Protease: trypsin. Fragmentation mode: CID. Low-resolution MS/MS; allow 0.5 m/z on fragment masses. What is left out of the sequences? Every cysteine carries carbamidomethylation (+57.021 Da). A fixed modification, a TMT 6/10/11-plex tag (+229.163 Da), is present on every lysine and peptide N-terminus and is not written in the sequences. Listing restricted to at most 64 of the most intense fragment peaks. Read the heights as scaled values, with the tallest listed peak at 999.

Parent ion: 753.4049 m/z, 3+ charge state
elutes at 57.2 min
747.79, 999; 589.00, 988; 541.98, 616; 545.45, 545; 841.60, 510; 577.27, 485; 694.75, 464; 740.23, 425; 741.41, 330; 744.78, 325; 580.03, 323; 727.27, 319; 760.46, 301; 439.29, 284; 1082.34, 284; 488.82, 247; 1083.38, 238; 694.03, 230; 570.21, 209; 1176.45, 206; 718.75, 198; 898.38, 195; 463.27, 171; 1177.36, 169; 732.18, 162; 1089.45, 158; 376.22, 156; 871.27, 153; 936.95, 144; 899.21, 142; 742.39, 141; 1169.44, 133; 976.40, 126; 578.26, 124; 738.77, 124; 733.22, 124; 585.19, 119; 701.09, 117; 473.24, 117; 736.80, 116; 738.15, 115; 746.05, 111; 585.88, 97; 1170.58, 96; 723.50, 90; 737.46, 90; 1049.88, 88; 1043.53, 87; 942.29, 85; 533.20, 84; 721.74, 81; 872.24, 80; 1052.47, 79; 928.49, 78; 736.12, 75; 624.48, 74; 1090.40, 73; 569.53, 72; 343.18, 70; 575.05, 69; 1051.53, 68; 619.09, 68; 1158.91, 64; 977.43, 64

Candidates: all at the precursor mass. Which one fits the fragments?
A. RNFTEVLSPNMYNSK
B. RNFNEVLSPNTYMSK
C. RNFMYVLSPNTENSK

Answer A: RNFTEVLSPNMYNSK.

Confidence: confident, 99%
Ion assignments: 376.22 is y1; 439.29 is b5²⁺; 463.27 is y2; 488.82 is b6²⁺; 541.98 is y7²⁺; 545.45 is b7²⁺; 577.27 is y3; 578.26 is y3 iso1; 585.19 is y8²⁺; 589.00 is b8²⁺; 619.09 is a3; 694.75 is b10²⁺; 740.23 is y4; 841.60 is b12²⁺; 871.27 is y5; 872.24 is y5 iso1; 898.38 is b13²⁺; 936.95 is y14²⁺; 942.29 is b14²⁺; 976.40 is b6; 977.43 is b6 iso1; 1082.34 is y7; 1083.38 is y7 iso1; 1089.45 is b7; 1090.40 is b7 iso1; 1169.44 is y8; 1170.58 is y8 iso1; 1176.45 is b8; 1177.36 is b8 iso1